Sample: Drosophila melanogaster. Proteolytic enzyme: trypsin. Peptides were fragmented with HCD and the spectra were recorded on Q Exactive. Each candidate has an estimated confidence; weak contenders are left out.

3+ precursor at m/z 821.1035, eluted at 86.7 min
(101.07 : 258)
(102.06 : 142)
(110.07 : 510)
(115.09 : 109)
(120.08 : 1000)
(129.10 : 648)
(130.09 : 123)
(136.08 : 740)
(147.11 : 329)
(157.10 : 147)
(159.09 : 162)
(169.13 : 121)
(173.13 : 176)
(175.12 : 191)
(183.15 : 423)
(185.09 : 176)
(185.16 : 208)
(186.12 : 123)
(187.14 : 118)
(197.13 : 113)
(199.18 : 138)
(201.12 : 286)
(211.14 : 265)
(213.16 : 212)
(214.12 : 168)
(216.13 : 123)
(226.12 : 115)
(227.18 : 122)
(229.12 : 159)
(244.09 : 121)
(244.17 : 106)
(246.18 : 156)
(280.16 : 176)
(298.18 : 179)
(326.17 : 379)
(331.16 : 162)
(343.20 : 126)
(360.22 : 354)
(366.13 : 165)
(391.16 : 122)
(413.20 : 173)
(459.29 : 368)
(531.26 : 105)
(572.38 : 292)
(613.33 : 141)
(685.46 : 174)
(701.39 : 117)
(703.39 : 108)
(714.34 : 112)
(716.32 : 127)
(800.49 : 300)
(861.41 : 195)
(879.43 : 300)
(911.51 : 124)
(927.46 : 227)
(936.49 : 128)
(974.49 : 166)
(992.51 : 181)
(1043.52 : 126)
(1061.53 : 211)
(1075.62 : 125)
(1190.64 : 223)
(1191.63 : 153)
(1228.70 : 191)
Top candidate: SKDPAGTGFISPLDFQDIIVNVK
Conf.: very strong, 99%
Chemical formula: C112H177N27O35 | Explained intensity: 51% | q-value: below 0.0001 | Observed mass: 2460.289 Da | Residues whose order the peaks leave open: S1-K2, P4-G8, P12-L13, F15-Q16
Ions assigned:
- 147.11: y1
- 246.18: y2
- 360.22: y3
- 459.29: y4
- 572.38: y5
- 685.46: y6
- 800.49: y7
- 1075.62: y9
- 1190.64: y10
- 216.13: b2
- 331.16: b3
- 714.34: b8
- 861.41: b9
- 974.49: b10
- 1061.53: b11
- 129.10: y1-H2O
- 130.09: y1-NH3
- 343.20: y3-NH3
- 911.51: y8-NH3
- 1043.52: b11-H2O
- 226.12: internal PAG
- 280.16: internal ISP-H2O
- 298.18: internal ISP
- 326.17: internal PLD
- 391.16: internal DFQ
- 413.20: internal SPLD
- 531.26: internal PAGTGF
- 716.32: internal PLDFQD
- 101.07: imm. Q
- 120.08: imm. F